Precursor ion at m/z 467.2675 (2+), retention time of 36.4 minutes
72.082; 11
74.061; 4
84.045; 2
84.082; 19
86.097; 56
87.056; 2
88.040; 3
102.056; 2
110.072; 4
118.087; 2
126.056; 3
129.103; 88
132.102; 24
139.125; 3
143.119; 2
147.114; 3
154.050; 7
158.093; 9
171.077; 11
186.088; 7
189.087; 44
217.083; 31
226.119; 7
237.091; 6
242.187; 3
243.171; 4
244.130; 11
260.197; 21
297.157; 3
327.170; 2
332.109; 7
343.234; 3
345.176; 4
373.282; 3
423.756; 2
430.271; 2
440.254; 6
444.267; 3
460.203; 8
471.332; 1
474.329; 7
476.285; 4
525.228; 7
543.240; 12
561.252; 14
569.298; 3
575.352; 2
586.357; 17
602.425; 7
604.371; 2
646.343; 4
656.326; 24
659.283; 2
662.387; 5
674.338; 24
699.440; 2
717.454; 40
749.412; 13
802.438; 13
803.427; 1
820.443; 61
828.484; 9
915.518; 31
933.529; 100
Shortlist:
- SEDKTIKI | firm, 99%
Formula: C40H72N10O15; Theoretical neutral mass: 932.5179 Da; Error: +2.8 ppm; Intensity explained: 61%; Backbone bonds with an ion: 7 of 7; Protein: POC1 centriolar protein homolog B (POC1B, Q8TC44); Position in protein: 163-170; Protein's organism: Homo sapiens; Order taken from the database: none
Assignments: 132.102 is y(1); 260.197 is y(2); 373.282 is y(3); 474.329 is y(4); 602.425 is y(5); 717.454 is y(6); 423.756 is y(7)^2; 217.083 is b(2); 332.109 is b(3); 460.203 is b(4); 561.252 is b(5); 674.338 is b(6); 802.438 is b(7); 242.187 is y(2)-18; 243.171 is y(2)-17; 699.440 is y(6)-18; 828.484 is y(7)-18; 543.240 is b(5)-18; 656.326 is b(6)-18; 189.087 is a(2); 646.343 is a(6); 933.529 is precursor; 244.130 is int. DK; 327.170 is int. DKT-18; 343.234 is int. KTI; 345.176 is int. DKT; 471.332 is int. KTIK; 74.061 is Imm-T; 84.045 is Imm-E-18; 84.082 is Imm-K-17; 86.097 is Imm-L/I; 88.040 is Imm-D; 102.056 is Imm-E

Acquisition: Sample species: Homo sapiens. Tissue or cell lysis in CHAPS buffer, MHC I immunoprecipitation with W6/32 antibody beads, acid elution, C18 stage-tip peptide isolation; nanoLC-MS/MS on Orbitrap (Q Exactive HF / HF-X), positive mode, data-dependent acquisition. The sample: extract: MHC class I immunoprecipitated peptides. Keep in mind that nobody digested this sample with a protease before measuring it.